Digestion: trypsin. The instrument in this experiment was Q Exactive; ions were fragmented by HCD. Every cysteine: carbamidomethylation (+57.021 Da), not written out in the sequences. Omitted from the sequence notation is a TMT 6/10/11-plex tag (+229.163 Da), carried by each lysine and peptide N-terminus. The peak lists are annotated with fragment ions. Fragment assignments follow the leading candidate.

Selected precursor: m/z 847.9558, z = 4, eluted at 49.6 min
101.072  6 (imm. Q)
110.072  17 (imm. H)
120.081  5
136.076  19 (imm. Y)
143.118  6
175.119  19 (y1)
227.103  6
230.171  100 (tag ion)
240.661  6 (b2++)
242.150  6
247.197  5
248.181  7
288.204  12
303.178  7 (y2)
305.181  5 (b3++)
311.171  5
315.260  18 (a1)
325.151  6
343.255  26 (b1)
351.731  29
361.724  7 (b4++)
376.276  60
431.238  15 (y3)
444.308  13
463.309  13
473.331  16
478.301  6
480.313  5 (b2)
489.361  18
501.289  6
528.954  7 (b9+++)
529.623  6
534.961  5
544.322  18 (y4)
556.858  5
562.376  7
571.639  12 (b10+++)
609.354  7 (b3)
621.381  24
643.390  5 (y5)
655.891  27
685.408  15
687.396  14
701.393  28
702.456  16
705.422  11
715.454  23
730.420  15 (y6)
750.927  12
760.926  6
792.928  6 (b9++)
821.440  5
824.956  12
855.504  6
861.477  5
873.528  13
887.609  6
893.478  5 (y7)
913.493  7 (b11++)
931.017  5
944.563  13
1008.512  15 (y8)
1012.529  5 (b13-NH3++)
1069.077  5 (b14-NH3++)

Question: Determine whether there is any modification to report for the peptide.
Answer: Yes, report oxidation on M5.

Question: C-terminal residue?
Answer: That is arginine (R).

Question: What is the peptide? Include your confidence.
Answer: IHELM(ox)NKEDQLSQLQVDYSVLQQR
Certainty: 99%